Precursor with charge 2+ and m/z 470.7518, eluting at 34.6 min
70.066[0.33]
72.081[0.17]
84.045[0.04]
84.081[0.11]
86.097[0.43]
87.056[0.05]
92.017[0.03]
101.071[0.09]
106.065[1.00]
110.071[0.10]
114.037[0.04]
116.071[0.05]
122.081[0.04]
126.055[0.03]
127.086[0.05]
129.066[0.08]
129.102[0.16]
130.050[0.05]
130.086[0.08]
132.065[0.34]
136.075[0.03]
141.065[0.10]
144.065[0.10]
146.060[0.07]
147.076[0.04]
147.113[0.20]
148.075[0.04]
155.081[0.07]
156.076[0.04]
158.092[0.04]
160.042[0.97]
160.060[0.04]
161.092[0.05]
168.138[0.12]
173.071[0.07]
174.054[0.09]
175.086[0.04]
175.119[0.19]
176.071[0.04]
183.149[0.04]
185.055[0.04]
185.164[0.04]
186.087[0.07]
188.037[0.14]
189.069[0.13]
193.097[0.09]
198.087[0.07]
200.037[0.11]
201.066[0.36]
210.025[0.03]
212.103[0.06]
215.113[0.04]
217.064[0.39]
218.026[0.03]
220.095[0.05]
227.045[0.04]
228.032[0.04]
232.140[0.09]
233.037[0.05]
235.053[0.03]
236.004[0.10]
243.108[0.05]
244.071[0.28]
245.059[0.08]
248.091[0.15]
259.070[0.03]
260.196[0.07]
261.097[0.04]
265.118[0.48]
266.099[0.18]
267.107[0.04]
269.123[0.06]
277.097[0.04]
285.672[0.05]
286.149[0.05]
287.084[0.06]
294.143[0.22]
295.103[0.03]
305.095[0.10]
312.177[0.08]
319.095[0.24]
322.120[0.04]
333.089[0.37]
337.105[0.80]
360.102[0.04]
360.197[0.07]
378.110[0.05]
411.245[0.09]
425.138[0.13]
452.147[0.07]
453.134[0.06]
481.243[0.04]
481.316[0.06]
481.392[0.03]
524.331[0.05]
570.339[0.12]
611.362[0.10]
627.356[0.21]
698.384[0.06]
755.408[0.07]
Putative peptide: GGAGAGPLQGR
Assignment confidence: 0.90
Other contenders: n/a
PTMs: none
Bond coverage: 7 of 10
Protein match: Uncharacterized protein (MSMEG_4306, A0R095)
Residues: 192-202
Protein's organism: Mycolicibacterium smegmatis
Precursor neutral mass: 939.489 Da
Residues whose order the peaks leave open: G1-A3, P7-L8
Interpreted peaks:
m/z 175.119: y1
m/z 232.140: y2
m/z 360.197: y3
m/z 570.339: y5
m/z 285.672: y5 2+
m/z 627.356: y6
m/z 698.384: y7
m/z 755.408: y8
m/z 186.087: b3
m/z 243.108: b4
m/z 215.113: y2-NH3
m/z 87.056: a2
m/z 158.092: a3
m/z 70.066: immonium P
m/z 84.045: immonium Q-NH3
m/z 86.097: immonium L/I
m/z 101.071: immonium Q

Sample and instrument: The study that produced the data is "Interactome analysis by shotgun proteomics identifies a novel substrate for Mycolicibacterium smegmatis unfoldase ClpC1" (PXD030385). Sampled organism(s): Mycolicibacterium smegmatis MC2 155. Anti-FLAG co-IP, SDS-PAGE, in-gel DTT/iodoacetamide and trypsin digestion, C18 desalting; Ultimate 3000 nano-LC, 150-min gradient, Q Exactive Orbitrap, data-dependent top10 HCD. Sample conditions: strain: MC2155; treatment: anti-FLAG co-immunoprecipitation. The sample was digested using trypsin. Instrument = Q Exactive.